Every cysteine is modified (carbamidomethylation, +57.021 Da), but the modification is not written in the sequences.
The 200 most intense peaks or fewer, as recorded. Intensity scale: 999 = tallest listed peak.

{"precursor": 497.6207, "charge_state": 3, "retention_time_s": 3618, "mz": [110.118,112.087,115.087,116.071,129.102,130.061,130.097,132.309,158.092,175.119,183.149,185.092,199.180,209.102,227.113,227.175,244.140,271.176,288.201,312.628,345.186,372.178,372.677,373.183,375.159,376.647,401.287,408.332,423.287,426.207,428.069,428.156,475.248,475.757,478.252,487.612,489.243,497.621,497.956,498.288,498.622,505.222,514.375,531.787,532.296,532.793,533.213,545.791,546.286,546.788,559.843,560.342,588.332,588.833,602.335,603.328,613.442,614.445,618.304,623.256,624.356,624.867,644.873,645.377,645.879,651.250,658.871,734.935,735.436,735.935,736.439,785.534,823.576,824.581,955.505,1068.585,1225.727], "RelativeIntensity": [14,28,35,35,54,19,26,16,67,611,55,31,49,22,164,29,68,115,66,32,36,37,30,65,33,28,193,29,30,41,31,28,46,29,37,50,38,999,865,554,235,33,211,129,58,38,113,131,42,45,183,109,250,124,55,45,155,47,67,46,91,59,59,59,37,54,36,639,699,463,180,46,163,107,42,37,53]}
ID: no reliable match

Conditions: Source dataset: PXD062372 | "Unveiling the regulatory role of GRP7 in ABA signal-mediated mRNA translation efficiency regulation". Sample from Arabidopsis thaliana. Sample details: material: seedlings, 3 days old; strain: Col-0; genotype: pACTIN2::FLAG-eL18y transgenic; extract: anti-FLAG immunoprecipitate; method: in-gel digest, nanoLC-MS/MS Q Exactive. For digestion, trypsin was used. MS2 fragmentation method: HCD.